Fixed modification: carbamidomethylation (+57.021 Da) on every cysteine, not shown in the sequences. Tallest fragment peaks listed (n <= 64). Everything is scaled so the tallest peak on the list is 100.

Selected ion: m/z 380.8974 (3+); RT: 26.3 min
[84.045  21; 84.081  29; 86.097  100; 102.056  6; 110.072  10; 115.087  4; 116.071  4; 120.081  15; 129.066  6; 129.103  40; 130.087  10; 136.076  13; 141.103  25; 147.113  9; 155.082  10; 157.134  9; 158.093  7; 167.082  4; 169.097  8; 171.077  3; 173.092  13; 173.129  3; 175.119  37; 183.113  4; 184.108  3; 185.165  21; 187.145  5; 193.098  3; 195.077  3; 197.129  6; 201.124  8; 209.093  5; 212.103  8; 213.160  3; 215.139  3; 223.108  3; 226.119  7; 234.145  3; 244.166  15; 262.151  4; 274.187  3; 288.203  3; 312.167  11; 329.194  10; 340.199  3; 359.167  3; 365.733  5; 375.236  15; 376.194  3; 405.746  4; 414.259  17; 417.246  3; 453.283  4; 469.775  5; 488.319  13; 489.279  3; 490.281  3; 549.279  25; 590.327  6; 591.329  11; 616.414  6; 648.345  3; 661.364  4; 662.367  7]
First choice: IAEPNKLTVR (high, 99%)
PTMs: none | Error: +3.6 ppm | Matched intensity: 43% | Bond coverage: 7 of 9 | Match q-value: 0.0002 | Organism: Homo sapiens | Measured neutral mass: 1139.670 Da | Order taken from the database: I1-E3
Peak assignments: [(84.045, "immonium E-H2O"), (84.081, "immonium K-NH3"), (86.097, "immonium L/I"), (102.056, "immonium E"), (157.134, "a2"), (158.093, "y1-NH3"), (175.119, "y1"), (274.187, "y2"), (340.199, "internal PNK"), (365.733, "y6(2+)"), (375.236, "y3"), (405.746, "y7-NH3(2+)"), (414.259, "y7(2+)"), (453.283, "internal PNKL"), (469.775, "y8-H2O(2+)"), (488.319, "y4"), (616.414, "y5")]

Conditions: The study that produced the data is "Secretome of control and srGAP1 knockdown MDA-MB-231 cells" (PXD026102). Organism(s): Homo sapiens. The study asks how knockdown of the Rho GTPase-activating protein srGAP1 changes the proteins secreted by MDA-MB-231 breast cancer cells, in relation to metastasis. Conditioned media from control and srGAP1 shRNA knockdown cells were compared by label-free proteomics, with three biological replicates each measured in technical duplicate. Conditioned medium collected after 48 h, concentrated and buffer-exchanged, then TCA/acetone precipitated, reduced, alkylated and trypsin digested, with C18 desalting; nanoLC C18 120-min gradient, Q Exactive HF, data-dependent top-20 HCD. Digest: trypsin. Spectrometer: Q Exactive HF.